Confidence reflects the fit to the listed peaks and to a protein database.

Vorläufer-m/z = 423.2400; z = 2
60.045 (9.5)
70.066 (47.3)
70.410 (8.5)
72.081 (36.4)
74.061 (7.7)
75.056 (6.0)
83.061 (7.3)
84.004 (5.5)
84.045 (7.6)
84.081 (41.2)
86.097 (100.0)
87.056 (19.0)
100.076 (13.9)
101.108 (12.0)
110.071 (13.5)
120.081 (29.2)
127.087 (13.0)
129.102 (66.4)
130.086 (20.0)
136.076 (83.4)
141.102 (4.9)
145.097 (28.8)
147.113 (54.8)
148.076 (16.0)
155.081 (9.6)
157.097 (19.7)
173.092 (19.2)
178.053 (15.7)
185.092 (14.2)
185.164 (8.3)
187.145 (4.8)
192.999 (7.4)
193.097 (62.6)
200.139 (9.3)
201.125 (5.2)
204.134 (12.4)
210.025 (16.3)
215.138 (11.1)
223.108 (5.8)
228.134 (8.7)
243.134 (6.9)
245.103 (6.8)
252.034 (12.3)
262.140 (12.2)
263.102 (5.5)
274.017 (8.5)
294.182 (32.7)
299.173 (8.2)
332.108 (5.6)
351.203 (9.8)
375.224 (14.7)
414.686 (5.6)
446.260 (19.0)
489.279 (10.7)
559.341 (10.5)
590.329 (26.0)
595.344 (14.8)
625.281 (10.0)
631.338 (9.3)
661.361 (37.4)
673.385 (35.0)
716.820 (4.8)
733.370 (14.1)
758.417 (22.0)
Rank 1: ATNLALDK
Confidence in the match: very high, 99%
Other possibilities: -
PTMs: none
Error: +0.0 ppm
Explained intensity: 39%
Residues the ladder does not order: A1-T2
Peak assignments:
86.097  immonium L/I
129.102  y1-H2O
147.113  y1
84.081  immonium K-NH3
673.385  y6
145.097  a2
130.086  y1-NH3
173.092  b2
446.260  y4
87.056  immonium N
375.224  y3
262.140  y2
101.108  immonium K
559.341  y5
155.081  b2-H2O
299.173  int. NLA
74.061  immonium T

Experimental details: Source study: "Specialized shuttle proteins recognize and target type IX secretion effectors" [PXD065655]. The specimen is from Flavobacterium johnsoniae. Conditions of this sample: strain: CJ1827 (streptomycin-resistant derivative of ATCC 17061); material: cell lysate; medium: Casitone Yeast Extract (CYE); extract: anti-GFP co-immunoprecipitation after DSSO cross-linking. The protease used was trypsin. Instrument used: Q Exactive Plus. Fragment m/z values are singly charged equivalents where a charge could be assigned, and as recorded otherwise.